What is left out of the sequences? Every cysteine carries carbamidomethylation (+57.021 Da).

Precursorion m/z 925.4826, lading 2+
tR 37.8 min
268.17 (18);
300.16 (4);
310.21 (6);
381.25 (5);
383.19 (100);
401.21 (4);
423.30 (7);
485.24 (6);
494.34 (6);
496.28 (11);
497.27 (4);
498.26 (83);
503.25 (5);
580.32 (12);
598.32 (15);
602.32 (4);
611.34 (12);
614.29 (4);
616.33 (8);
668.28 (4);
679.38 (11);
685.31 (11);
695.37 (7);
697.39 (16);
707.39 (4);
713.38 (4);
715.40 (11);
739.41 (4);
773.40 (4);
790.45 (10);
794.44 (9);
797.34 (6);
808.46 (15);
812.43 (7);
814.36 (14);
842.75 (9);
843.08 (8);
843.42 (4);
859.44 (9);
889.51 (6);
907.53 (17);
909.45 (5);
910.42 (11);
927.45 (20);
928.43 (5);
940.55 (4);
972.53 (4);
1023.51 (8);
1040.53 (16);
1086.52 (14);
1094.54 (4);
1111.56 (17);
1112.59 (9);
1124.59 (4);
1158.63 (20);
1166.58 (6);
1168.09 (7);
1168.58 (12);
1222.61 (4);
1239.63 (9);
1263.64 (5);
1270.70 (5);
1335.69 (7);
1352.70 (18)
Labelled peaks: 383.19: y4-H2O+; 498.26: y5+; 927.45: b9+; 268.17: int(LPG); 1352.70: b13+; 1111.56: b11+; 1040.53: b10+; 814.36: b8+; 611.34: y6+; 685.31: b7+; 910.42: b9-NH3+; 1239.63: b12+; 1023.51: b10-NH3+; 1335.69: b13-NH3+; 797.34: b8-NH3+; 381.25: int(LPGI); 401.21: y4+; 739.41: y7+; 1094.54: b11-NH3+; 1222.61: b12-NH3+; 668.28: b7-NH3+; 300.16: b3+; 614.29: b6+
Suggested sequence: DIAEANAELLAQLPGIDP, 99%
Modifications: none
Elemental formula: C81H132N20O29
Error: +2.0 ppm
Cleavages seen: 10 of 17
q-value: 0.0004
Protein match: Transcription termination/antitermination protein NusA (nusA, A0AAE6KRH6)
Species: Myxococcus xanthus
Observed mass: 1848.951 Da
Residues the ladder does not order: D1-A3, E4-N6, G15-P18

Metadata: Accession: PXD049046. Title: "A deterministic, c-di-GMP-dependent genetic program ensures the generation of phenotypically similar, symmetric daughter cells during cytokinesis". The material is from Myxococcus xanthus. Sample conditions: material: cells; treatment: biotin 100 µM and cephalexin 35 µg/ml; time: 4 h; medium: 1% CTT liquid medium; extract: streptavidin enrichment of biotinylated proteins, on-bead tryptic digest. Protease for the digest: trypsin. The measurements used Orbitrap Exploris 480 as the mass spectrometer and HCD for fragmentation.